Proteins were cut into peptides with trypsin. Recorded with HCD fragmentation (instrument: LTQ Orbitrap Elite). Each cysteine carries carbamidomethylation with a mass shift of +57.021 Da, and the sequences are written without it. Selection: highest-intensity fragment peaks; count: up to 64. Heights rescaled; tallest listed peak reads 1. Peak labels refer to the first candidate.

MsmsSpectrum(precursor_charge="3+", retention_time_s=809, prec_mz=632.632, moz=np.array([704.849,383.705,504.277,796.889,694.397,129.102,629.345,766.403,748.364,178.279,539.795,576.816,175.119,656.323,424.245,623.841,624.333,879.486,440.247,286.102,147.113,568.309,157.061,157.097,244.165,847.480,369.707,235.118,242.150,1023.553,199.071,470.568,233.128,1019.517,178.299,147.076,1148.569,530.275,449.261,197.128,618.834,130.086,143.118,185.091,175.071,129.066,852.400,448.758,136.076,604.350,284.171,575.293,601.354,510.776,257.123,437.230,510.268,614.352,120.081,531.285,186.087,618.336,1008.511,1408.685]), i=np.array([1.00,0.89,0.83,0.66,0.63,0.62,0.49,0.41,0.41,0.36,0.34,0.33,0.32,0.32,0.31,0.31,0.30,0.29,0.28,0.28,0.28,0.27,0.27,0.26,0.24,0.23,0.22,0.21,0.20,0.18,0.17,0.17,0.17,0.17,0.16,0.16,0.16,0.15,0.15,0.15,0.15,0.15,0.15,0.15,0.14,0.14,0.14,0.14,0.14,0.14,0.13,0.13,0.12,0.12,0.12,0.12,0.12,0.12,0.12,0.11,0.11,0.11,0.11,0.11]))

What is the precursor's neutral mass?
With 1.00728 as the proton mass, (m/z − 1.00728) × 3 = 1894.874 Da.

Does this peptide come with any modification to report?
No.

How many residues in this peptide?
Number of residues: 17.

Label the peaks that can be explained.
| m/z | ion |
|---|---|
| 147.113 | y1+ |
| 847.480 | y7+ |
| 424.245 | y7++ |
| 510.268 | y9++ |
| 1148.569 | y10+ |
| 656.323 | y11++ |
| 1408.685 | y12+ |
| 704.849 | y12++ |
| 748.364 | y13++ |
| 796.889 | y14++ |
| 175.071 | b2+ |
| 129.102 | y1-H2O+ |
| 130.086 | y1-NH3+ |
| 852.400 | y15-H2O++ |
| 157.061 | b2-H2O+ |
| 286.102 | b3-H2O+ |
| 147.076 | a2+ |
| 136.076 | imm(Y) |

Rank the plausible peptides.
{"SSEPSPYEGDTRVCLAK": 0.99}